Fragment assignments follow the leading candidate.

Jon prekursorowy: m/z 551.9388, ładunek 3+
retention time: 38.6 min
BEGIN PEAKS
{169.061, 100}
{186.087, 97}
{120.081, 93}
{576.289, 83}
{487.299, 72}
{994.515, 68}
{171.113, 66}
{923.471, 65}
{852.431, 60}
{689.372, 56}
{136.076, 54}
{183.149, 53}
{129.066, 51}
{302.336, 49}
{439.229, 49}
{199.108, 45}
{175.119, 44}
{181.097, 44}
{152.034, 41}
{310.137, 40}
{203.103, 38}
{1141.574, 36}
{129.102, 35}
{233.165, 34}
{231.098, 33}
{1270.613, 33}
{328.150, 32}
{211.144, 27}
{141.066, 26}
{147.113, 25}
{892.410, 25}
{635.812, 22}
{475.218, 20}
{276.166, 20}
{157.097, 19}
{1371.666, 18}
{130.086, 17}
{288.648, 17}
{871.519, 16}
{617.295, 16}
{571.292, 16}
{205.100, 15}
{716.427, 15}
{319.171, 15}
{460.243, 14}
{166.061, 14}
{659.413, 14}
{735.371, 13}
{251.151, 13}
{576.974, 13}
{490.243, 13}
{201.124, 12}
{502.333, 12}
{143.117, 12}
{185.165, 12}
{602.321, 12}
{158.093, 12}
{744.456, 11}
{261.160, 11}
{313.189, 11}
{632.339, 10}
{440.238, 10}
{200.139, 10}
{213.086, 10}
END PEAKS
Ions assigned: 175.12 [y1]; 276.17 [y2]; 439.23 [y3]; 576.29 [y4]; 288.65 [y4++]; 689.37 [y5]; 852.43 [y6]; 923.47 [y7]; 994.52 [y8]; 1141.57 [y9]; 571.29 [y9++]; 1270.61 [y10]; 635.81 [y10++]; 1371.67 [y11]; 490.24 [y12+++]; 186.09 [b2]; 169.06 [b2-NH3]; 158.09 [a2]; 171.11 [int. PT-CO]; 181.10 [int. PT-H2O]; 199.11 [int. PT]; 203.10 [int. TE-CO]; 213.09 [int. TE-H2O]; 231.10 [int. TE]; 251.15 [int. LH]; 310.14 [int. PTE-H2O]; 328.15 [int. PTE]; 475.22 [int. PTEF]; 617.30 [int. PTEFAA]; 120.08 [immonium F]; 136.08 [immonium Y]
Candidate sequences:
* GQPTEFAAYLHYTR, 99%
Modifications: none
Error: -0.1 ppm
Explained intensity: 64%
Bond coverage: 12 of 13
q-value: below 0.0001
From protein: Casein kinase I (QR46_3910, A0A132NQ19)
Protein positions: 242-255
Order not fixed by the main ion series: G1-Q2

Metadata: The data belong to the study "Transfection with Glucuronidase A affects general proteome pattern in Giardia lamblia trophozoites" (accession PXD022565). The specimen is from Giardia duodenalis assemblage B. Sample details: strain: WBC6; material: trophozoites; genotype: wild type (untransfected); medium: modified TYI-S-33. The digest was prepared with trypsin. Acquisition: HCD on Q Exactive HF.